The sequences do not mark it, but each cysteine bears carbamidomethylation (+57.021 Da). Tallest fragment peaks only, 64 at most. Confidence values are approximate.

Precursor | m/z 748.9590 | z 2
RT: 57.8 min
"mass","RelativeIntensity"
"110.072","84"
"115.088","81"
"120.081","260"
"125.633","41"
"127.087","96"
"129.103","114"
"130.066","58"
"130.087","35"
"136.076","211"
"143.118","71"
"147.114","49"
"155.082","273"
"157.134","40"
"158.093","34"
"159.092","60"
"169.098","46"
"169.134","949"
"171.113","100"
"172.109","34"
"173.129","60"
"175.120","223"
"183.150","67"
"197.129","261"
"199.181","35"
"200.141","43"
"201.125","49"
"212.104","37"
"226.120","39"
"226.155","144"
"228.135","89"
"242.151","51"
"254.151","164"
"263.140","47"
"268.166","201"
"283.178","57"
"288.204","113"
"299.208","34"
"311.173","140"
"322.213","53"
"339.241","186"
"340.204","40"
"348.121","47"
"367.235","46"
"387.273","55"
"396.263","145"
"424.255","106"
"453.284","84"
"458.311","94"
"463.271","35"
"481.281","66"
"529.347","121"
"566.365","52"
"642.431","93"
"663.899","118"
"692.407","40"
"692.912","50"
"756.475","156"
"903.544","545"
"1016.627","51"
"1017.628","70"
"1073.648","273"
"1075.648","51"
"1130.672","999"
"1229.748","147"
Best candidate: LGPVGGIFNLAAVLR
Confidence: secure
Close rivals: none
Calculated monoisotopic mass: 1495.8875 Da
Measured neutral mass: 1495.903 Da
Fragment annotation:
120.081,immonium F
127.087,int. GP-CO
143.118,a2+
155.082,int. GP
158.093,y1-NH3+
169.134,int. PV-CO
171.113,b2+
175.120,y1+
197.129,int. PV
200.141,int. NL-CO
228.135,int. NL
242.151,int. AAV
254.151,int. GPV
268.166,b3+
288.204,y2+
311.173,int. GPVG
339.241,a4+
367.235,b4+
387.273,y3+
396.263,a5+
424.255,b5+
453.284,a6+
458.311,y4+
463.271,b6-H2O+
481.281,b6+
529.347,y5+
642.431,y6+
663.899,y13++
692.407,y14++
692.912,y14++ M+1
756.475,y7+
903.544,y8+
1016.627,y9+
1073.648,y10+
1130.672,y11+
1229.748,y12+

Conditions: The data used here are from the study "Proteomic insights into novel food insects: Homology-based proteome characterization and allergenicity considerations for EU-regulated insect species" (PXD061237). Sample conditions: material: dried whole insect powder. Protease used: trypsin. Which instrument? Q Exactive HF.